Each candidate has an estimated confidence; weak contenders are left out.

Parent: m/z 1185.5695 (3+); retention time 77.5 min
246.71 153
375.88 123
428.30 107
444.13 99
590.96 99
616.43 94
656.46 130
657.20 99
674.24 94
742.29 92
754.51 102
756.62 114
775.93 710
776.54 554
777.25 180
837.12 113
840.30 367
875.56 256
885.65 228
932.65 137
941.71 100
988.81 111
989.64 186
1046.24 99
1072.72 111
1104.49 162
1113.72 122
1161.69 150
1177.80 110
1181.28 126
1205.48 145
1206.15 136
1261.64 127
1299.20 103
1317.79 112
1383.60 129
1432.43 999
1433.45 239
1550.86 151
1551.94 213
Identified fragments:
- 375.88: b3
- 590.96: b5
- 674.24: b6-H2O
- 775.93: y16^2
- 840.30: y17^2
- 875.56: y18^2
- 885.65: y9
- 989.64: y20^2
- 1104.49: y22^2
- 1161.69: y23^2
- 1177.80: b22^2
- 1205.48: y24^2 or a11
- 1261.64: y25^2
- 1383.60: y27^2
- 1432.43: y28^2
- 1550.86: y16
Shortlist:
* MDESQTPDQ(deam)ISDQTLDAKPPVGEADVAAGLAEVR, 0.35
* something unlisted, 0.65
Neutral mass: 3553.687 Da

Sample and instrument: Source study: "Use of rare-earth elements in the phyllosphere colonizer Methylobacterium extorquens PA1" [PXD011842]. Organism: Methylorubrum extorquens PA1. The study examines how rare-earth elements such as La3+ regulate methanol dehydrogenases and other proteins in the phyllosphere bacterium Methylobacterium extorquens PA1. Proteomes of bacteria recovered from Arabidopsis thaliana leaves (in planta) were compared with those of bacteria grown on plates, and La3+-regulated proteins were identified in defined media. Conditions of this sample: strain: PA1; material: bacterial cells. The peptides come from proteins digested with trypsin. Spectra were acquired by HCD fragmentation; the instrument was Orbitrap Fusion. Low-resolution MS/MS; allow 0.5 m/z on fragment masses.